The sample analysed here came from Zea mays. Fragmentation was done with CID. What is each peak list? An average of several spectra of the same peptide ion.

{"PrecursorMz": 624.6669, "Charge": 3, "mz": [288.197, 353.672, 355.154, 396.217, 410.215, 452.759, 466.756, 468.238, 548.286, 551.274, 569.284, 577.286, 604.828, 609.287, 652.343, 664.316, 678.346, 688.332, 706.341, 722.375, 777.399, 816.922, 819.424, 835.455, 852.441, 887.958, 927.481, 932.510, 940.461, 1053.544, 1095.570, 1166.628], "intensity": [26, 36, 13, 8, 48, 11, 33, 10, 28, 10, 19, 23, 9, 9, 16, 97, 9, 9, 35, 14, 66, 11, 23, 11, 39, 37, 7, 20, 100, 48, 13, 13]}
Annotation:
288.197	y2
353.672	b7^2+
355.154	b4
410.215	b8^2+
466.756	b9^2+
468.238	b5
548.286	b10^2+
551.274	b6-H2O
569.284	b6
577.286	y5
604.828	b11^2+
652.343	y11^2+
664.316	y6
678.346	a7
688.332	b7-H2O
706.341	b7
777.399	y7
816.922	y14^2+
819.424	b8
852.441	y15^2+
887.958	y16^2+
932.510	b9
940.461	y8
1053.544	y9
1095.570	b10
1166.628	y10
Top hit: PAADITHLIYISSSDLR (confidence 99%)
Modified residues: none
Matched intensity: 93%
Bonds covered: 13 of 16